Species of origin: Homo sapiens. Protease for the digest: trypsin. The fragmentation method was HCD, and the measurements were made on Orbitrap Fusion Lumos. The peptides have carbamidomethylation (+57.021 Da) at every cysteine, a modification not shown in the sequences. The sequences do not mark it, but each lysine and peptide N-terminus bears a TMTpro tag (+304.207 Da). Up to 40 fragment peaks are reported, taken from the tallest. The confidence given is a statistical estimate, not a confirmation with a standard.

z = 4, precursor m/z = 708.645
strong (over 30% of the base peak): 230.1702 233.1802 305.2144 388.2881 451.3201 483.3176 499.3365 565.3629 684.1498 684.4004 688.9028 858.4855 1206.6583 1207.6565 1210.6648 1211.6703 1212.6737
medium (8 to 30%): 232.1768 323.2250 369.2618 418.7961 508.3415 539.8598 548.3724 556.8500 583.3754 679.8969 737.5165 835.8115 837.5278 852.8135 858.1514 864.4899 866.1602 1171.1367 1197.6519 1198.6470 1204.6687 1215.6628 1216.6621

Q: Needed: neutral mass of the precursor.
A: 2830.551 Da, the result of (m/z minus 1.00728) times 4.

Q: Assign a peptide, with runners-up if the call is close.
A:
1) KVELSES[Phospho]EEDKGGK	0.95
2) KVELS[Phospho]ESEEDKGGK	0.05
Localization is not certain.

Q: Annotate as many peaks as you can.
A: cleaved tag at 305.21 | b1++ at 369.26 | b2++ at 418.80 | y1 at 451.32 | b3++ at 483.32 | y4++ at 499.34 | y2 at 508.34 | b4++ at 539.86 | y5++ at 556.85 | y3 at 565.36 | b5++ at 583.38 | precursor-H3PO4++++ at 684.15 | precursor-H3PO4++++ 13C at 684.40 | b1 at 737.52

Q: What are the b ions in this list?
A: b1, b2, b3, b4 and b5.